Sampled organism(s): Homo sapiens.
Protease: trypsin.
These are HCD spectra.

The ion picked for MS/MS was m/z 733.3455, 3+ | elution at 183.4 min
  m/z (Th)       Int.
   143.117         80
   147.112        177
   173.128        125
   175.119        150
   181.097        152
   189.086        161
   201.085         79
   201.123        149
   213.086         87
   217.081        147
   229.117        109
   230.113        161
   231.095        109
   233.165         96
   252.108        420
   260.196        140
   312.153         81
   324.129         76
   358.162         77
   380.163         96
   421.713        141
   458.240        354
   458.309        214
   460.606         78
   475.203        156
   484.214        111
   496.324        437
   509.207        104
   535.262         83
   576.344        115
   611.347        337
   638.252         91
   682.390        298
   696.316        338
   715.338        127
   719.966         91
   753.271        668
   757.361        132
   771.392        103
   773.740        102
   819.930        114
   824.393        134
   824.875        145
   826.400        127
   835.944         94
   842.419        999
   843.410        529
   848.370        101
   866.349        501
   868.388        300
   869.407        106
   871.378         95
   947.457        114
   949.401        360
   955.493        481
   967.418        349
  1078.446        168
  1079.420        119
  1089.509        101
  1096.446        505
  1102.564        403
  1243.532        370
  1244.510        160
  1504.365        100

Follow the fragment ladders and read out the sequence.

Precursor m/z = 733.3455, charge = 3+, neutral mass = 2197.015 Da.

Take water plus a proton (19.018) as the start and read the y series from the C-terminus:
y1 147.112: +128.094 = K
y2 260.196: +113.084 = L/I
y4 496.324: +236.128 = possibly H + V
y5 611.347: +115.023 = a gap consistent with D
y6 682.390: +71.043 = A
y7 842.419: +160.029 = C(+57.02)
y8 955.493: +113.074 = L/I
y9 1102.564: +147.071 = F
Last y -> MH+ (whole peptide): 1095.46 = unidentified residues

b ladder as read from the N-terminus, with a proton (1.007) as the base:
b2 252.108: +251.101 = possibly H + N
b3 380.163: +128.055 = Q
b4 509.207: +129.044 = E
b5 638.252: +129.045 = E
b6 753.271: +115.019 = D
b7 866.349: +113.078 = L/I
b9 1096.446: +230.097 = possibly E + T, or M + V
b10 1243.532: +147.086 = F

The steps fix {251.101}QEEDL{230.097}FLC(+57.02)A{115.023}{236.128}LK, where a mass stands for residues that they leave open. Leu and Ile weigh the same, so both are written L.

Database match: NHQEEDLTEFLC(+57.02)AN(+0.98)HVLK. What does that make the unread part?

251.101 Da is NH, whose residues add up to 251.102.
230.097 Da is TE, whose residues add up to 230.090.
115.023 Da is N(+0.98), whose residues add up to 115.027.
236.128 Da is HV, whose residues add up to 236.127.
Whole peptide: calculated 2197.011 Da, measured 2197.015.

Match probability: 0.99
Annotated peaks:
  147.112 y(1)
  260.196 y(2)
  496.324 y(4)
  611.347 y(5)
  682.390 y(6)
  842.419 y(7)
  421.713 y(7)++
  955.493 y(8)
  1102.564 y(9)
  252.108 b(2)
  380.163 b(3)
  509.207 b(4)
  638.252 b(5)
  753.271 b(6)
  866.349 b(7)
  967.418 b(8)
  484.214 b(8)++
  1096.446 b(9)
  1243.532 b(10)
  848.370 b(7)-H2O
  949.401 b(8)-H2O
  475.203 b(8)-H2O++
  1078.446 b(9)-H2O
  1079.420 b(9)-NH3
  201.123 internal DL-CO
  213.086 internal TE-H2O
  229.117 internal DL
  231.095 internal TE
  324.129 internal AN(+0.98)H
  358.162 internal EDL